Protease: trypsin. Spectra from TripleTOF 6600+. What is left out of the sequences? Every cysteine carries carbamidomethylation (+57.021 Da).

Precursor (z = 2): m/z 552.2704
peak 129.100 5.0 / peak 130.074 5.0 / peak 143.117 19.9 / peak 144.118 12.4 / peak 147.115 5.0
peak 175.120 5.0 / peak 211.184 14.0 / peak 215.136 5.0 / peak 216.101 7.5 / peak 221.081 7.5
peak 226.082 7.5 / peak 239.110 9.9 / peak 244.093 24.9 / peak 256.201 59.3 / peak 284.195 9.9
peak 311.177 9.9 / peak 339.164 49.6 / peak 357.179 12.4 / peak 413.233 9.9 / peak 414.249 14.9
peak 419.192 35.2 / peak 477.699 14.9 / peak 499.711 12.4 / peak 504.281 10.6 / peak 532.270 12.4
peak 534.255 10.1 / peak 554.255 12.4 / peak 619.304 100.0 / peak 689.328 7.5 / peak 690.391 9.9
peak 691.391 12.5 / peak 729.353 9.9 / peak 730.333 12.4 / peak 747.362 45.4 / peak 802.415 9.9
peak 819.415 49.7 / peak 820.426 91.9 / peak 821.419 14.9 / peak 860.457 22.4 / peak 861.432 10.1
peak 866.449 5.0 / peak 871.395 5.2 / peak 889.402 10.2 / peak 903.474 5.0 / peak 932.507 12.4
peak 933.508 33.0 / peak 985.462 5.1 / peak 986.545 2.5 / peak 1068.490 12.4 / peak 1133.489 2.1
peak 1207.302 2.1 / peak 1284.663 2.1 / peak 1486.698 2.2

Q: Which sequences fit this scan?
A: ENLQSIEDR
Confidence in the match: very high, 99%

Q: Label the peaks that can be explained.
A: y1+ = 175.120 | a2+ = 216.101 | b2-H2O+ = 226.082 | b2+ = 244.093 | b3-H2O+ = 339.164 | b3+ = 357.179 | y3+ = 419.192 | y4+ = 532.270 | b5-H2O+ = 554.255 | y5+ = 619.304 | y6-H2O+ = 729.353 | y6-NH3+ = 730.333 | y6+ = 747.362 | y7+ = 860.457

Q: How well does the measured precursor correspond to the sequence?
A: Using the theoretical m/z of 552.2700, one obtains an error of +0.7 ppm.

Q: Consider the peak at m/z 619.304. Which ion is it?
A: At m/z 619.304: y5+, corresponding to the last 5 residues (SIEDR), charge 1+.

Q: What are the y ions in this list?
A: y1, y3, y4, y5, y6 and y7.